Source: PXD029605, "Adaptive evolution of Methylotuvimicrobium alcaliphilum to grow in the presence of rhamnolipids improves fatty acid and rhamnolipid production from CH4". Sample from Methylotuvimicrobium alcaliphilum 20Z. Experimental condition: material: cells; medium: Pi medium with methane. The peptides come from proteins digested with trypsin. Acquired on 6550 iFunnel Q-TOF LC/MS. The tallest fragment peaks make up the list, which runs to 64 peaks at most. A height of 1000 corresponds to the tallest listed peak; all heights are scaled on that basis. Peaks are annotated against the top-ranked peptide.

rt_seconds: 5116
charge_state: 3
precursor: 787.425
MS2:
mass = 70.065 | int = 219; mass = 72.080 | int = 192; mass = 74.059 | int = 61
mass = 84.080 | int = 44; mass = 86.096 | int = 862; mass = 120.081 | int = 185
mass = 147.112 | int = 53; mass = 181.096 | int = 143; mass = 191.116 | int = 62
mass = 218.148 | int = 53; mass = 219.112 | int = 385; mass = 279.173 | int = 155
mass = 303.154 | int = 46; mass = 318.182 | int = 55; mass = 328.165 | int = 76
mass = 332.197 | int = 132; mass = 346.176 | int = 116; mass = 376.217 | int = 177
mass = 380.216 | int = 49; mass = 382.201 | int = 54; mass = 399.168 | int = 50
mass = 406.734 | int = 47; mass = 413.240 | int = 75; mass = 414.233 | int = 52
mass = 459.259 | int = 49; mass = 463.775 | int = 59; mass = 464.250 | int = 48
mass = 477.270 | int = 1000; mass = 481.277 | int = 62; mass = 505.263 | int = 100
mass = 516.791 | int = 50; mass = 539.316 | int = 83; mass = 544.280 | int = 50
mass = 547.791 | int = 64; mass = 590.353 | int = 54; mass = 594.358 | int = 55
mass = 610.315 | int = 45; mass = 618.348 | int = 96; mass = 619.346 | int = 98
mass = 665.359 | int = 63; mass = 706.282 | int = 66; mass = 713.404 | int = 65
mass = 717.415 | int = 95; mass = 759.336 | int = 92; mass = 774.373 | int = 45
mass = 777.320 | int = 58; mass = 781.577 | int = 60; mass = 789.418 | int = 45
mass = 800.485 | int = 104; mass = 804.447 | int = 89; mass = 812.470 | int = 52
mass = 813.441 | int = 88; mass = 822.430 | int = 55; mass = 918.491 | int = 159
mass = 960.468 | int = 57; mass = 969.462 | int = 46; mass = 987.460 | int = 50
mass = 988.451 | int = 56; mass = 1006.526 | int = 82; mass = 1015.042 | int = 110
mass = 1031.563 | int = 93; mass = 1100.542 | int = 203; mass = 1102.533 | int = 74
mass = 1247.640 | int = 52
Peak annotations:
147.112  y1
74.059  y1++
218.148  y2
376.217  y4
505.263  y5
618.348  y6
717.415  y7
804.447  y8
918.491  y9
1031.563  y10
1247.640  y12
1015.042  y20++
219.112  b2
332.197  b3
713.404  b7
812.470  b8
1006.526  y20-NH3++
191.116  a2
414.233  internal NVIS
481.277  internal PAVNV
594.358  internal PAVNVI
70.065  imm(P)
72.080  imm(V)
84.080  imm(K-NH3)
86.096  imm(L/I)
120.081  imm(F)
Putative IDs:
1. FALPAVNVISTDTINSVLESAAK (confidence 99%)
Modifications: none
Molecular formula: C105H174N26O35
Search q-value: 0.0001
Protein match: Fructose-bisphosphate aldolase (fbaA, G4T0J9)
Position in protein: 31-53